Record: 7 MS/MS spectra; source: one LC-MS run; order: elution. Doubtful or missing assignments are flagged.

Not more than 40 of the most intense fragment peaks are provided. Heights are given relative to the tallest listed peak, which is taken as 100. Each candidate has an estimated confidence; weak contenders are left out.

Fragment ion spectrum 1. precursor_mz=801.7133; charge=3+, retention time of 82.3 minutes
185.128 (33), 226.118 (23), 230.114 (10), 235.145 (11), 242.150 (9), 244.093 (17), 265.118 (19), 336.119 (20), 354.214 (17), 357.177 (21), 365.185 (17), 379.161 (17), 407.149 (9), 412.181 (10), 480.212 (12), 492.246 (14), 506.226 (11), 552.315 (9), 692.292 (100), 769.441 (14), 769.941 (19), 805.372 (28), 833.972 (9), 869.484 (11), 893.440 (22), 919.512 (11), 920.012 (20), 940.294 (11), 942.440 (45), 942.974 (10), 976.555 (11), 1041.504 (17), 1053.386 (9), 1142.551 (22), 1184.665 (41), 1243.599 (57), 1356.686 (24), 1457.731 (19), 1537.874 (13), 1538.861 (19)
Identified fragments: no assignments
Likeliest peptide: no reliable match

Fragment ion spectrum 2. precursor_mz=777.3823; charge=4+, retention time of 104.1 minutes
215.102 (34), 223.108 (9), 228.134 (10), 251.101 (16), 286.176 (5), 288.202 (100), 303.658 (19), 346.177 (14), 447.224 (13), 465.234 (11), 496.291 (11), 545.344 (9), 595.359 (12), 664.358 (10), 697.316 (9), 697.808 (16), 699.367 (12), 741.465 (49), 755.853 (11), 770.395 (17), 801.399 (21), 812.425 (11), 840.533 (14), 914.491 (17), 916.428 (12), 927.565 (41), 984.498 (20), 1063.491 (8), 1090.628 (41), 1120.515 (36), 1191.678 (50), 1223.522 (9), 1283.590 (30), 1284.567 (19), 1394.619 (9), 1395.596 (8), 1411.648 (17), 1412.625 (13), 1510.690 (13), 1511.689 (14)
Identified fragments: 215.102 -> b2, 228.134 -> internal-VQ, 286.176 -> internal-TAL, 288.202 -> y2, 697.316 -> y11-18^2, 697.808 -> y11-17^2, 699.367 -> b7, 755.853 -> y12^2, 801.399 -> y6, 916.428 -> y7, 984.498 -> b10, 1063.491 -> y8, 1120.515 -> y9, 1283.590 -> y10, 1394.619 -> y11-17, 1411.648 -> y11, 1510.690 -> y12, 1511.689 -> y12 isotope
Likeliest peptide: VDAN(deam)GKLIGDPTETALVQYGFDHNFDIR
Confidence in the match: 90%
Elemental formula: C138H208N36O46
Theoretical neutral mass: 3105.5043 Da
Share of listed intensity explained: 48%

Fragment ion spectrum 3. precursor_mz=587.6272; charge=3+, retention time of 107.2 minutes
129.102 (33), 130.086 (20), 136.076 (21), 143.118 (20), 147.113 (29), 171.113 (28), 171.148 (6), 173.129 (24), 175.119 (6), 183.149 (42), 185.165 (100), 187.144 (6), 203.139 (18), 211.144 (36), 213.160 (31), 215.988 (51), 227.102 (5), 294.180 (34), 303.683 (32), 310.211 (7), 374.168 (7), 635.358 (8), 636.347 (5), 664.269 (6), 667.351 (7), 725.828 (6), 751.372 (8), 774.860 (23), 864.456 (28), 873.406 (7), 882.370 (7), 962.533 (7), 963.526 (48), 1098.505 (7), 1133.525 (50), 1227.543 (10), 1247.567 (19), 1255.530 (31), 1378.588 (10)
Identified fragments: 129.102 -> y1-18, 130.086 -> y1-17, 147.113 -> y1, 185.165 -> a2, 213.160 -> b2, 294.180 -> y2, 374.168 -> internal-PFE, 667.351 -> y5, 774.860 -> y13^2, 1133.525 -> y9, 1247.567 -> y10
Likeliest peptide: IVVAMNPEFAPFEFK, carrying a sodium ion in place of a proton (+21.982 Da) at an undetermined site
Confidence in the match: 90%

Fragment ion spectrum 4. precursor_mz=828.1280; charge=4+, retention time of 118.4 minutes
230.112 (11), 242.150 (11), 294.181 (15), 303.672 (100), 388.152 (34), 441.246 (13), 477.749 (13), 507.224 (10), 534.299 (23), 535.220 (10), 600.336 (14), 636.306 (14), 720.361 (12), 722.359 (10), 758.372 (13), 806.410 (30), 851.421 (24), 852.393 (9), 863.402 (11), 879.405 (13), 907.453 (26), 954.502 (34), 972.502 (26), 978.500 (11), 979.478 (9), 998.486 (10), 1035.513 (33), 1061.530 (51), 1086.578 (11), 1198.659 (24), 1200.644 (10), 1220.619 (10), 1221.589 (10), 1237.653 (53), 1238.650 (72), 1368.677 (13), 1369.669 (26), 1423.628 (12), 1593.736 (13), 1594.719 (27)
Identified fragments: 230.112 -> b2, 722.359 -> y6, 851.421 -> y7, 879.405 -> b8, 998.486 -> y18^2, 1061.530 -> y9, 1221.589 -> y10, 1423.628 -> y12, 1593.736 -> y14
Likeliest peptide: QTYIAMGNMMTAASMIGIDSC(cam)PIEGFHYAK via the M+1 peak
Confidence in the match: 85%
Elemental formula: C143H222N36O44S5
Theoretical neutral mass: 3307.4844 Da
Share of listed intensity explained: 18%
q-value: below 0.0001

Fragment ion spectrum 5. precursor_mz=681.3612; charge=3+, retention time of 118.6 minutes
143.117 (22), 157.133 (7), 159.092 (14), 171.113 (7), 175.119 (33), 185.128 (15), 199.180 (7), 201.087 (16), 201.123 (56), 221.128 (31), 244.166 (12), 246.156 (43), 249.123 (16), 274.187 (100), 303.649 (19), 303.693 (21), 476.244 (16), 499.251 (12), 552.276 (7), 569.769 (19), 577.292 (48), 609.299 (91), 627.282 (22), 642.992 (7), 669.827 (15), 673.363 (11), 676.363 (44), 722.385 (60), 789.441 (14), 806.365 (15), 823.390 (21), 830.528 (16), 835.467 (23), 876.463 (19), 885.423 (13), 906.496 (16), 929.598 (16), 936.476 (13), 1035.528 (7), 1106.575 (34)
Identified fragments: 143.117 -> a2, 157.133 -> internal-IA-28, 171.113 -> b2, 175.119 -> y1, 185.128 -> internal-IA, 201.087 -> internal-AE, 274.187 -> y2, 499.251 -> b5, 552.276 -> y4, 609.299 -> y5, 722.385 -> y6, 806.365 -> b8-17, 823.390 -> b8, 835.467 -> y7, 906.496 -> y8, 936.476 -> b9, 1035.528 -> y9, 1106.575 -> y10
Likeliest peptide: AVDNVN(-nh3)NIIAEALIGYDVR
Confidence in the match: 35%
Other contenders: AVDNVNN(-nh3)IIAEALIGYDVR (confidence 35%)

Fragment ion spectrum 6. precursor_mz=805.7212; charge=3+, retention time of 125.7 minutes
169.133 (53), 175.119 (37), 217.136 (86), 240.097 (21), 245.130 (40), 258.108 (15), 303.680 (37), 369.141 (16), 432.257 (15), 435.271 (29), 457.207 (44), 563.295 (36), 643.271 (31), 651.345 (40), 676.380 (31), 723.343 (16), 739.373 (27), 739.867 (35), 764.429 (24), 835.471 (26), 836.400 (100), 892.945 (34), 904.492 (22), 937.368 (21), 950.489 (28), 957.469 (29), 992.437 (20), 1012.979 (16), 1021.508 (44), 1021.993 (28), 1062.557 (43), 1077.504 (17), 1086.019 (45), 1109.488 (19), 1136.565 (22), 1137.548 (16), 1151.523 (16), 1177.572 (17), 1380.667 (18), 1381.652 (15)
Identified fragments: 175.119 -> y1, 217.136 -> a2, 240.097 -> internal-EQ-18, 245.130 -> b2, 258.108 -> internal-EQ, 432.257 -> y4, 563.295 -> y5, 676.380 -> y6, 836.400 -> y15^2, 892.945 -> y16^2, 904.492 -> y8, 957.469 -> y17^2, 992.437 -> b8, 1012.979 -> y18-17^2, 1021.508 -> y18^2, 1062.557 -> y10, 1077.504 -> y19-17^2, 1086.019 -> y19^2
Likeliest peptide: IMEQEIPEVFDGTVEIMSVAR with a sodium ion in place of a proton (+21.982 Da) (unlocalised)
Confidence in the match: 90%

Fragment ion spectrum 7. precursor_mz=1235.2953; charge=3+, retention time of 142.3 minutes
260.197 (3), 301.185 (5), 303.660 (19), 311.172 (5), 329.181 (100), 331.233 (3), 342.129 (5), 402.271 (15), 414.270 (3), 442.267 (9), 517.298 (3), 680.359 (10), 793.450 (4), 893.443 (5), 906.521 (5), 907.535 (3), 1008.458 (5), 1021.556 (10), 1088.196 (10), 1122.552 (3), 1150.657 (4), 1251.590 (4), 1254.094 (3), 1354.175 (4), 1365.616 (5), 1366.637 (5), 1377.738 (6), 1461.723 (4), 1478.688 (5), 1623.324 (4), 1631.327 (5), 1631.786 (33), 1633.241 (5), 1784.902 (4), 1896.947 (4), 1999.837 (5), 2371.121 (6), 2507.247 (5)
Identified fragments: 260.197 -> y2, 301.185 -> a3, 311.172 -> b3-18, 329.181 -> b3, 331.233 -> y3, 342.129 -> internal-PED, 402.271 -> y4, 414.270 -> a4, 442.267 -> b4, 517.298 -> y5, 680.359 -> y6, 793.450 -> y7, 906.521 -> y8, 1021.556 -> y9, 1254.094 -> y21^2, 1354.175 -> y23^2, 1377.738 -> y12, 1631.786 -> y28^2, 1784.902 -> y15, 2507.247 -> y21
Likeliest peptide: TNLLPEDTISLHDIEDLN(deam)YEDIKDLLYDAALK
Confidence in the match: 75%

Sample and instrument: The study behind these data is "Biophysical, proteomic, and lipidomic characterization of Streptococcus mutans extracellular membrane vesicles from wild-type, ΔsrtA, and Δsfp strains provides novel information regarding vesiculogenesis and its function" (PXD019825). The sample material stems from Streptococcus mutans serotype C. Experimental condition: material: cytoplasmic membrane; medium: Terleckyj defined medium; genotype: wild type. Peptides were produced with trypsin as the protease. The instrument used was Q Exactive HF.